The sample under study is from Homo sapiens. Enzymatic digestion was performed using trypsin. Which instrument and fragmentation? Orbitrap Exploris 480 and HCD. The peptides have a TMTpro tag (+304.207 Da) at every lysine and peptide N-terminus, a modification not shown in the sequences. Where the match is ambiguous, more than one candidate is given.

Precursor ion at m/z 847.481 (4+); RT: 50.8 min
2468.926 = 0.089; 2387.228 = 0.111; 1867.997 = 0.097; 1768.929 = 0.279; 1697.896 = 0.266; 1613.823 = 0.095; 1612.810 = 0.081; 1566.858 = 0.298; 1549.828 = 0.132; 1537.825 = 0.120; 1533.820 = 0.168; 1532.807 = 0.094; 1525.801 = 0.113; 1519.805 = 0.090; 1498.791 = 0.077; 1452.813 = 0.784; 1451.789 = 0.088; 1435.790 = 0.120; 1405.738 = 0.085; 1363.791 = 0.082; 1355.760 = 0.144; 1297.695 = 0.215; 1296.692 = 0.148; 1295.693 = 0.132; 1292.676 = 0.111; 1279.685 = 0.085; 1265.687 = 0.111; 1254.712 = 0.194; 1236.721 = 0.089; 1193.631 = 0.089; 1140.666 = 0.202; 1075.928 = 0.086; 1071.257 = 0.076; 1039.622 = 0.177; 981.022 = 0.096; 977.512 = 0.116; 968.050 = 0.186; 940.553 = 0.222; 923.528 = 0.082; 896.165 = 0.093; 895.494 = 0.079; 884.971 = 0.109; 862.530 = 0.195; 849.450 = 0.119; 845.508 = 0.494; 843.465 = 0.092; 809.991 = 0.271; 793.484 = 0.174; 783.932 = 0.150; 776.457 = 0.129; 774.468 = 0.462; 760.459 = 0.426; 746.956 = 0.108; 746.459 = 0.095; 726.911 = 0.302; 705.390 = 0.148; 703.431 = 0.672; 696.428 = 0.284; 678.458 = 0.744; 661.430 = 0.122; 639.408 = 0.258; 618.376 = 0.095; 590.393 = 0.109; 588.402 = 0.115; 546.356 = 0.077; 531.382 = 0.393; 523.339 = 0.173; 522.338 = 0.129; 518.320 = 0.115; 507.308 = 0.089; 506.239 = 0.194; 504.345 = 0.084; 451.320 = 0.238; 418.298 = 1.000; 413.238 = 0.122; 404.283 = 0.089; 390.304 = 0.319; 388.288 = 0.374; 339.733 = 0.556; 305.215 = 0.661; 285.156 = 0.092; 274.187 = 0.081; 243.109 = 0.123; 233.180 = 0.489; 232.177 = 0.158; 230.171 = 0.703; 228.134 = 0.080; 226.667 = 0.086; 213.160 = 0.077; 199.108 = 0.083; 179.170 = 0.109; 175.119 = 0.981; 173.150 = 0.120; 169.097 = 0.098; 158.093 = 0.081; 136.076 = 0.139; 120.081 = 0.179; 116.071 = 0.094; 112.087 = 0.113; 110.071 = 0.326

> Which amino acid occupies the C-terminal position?
It is arginine (R).

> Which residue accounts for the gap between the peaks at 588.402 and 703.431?
The separation is 115.029, consistent with aspartate (D) at residue mass 115.027.

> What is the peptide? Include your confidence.
#1 LIGDAAKNQVAMNPTNTVFDAKR (prob. 0.99)

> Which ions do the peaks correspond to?
112.087	imm. R-NH3
120.081	imm. F
158.093	y1-NH3
175.119	y1
199.108	int PT
228.134	int QV
243.109	int NQ
305.215	whole tag
339.733	y3++
390.304	a1
418.298	b1
504.345	int AK
531.382	b2
588.402	b3
590.393	y2-NH3
639.408	b7++
661.430	y3-NH3
678.458	y3
696.428	b8++
703.431	b4
726.911	y10++
760.459	b9++
774.468	b5
776.457	y4-NH3
783.932	y11++
793.484	y4
809.991	b10++
845.508	b6
849.450	y12++
884.971	y13++
895.494	y19+++
923.528	y5-NH3
940.553	y5
968.050	b13++
1039.622	y6
1140.666	y7
1254.712	y8
1355.760	y9
1435.790	y10-NH3
1452.813	y10
1549.828	y11-NH3
1566.858	y11
1697.896	y12
1768.929	y13
1867.997	y14

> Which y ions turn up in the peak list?
y1, y3, y4, y5, y6, y7, y8, y9, y10, y11, y12, y13, y14 and y19.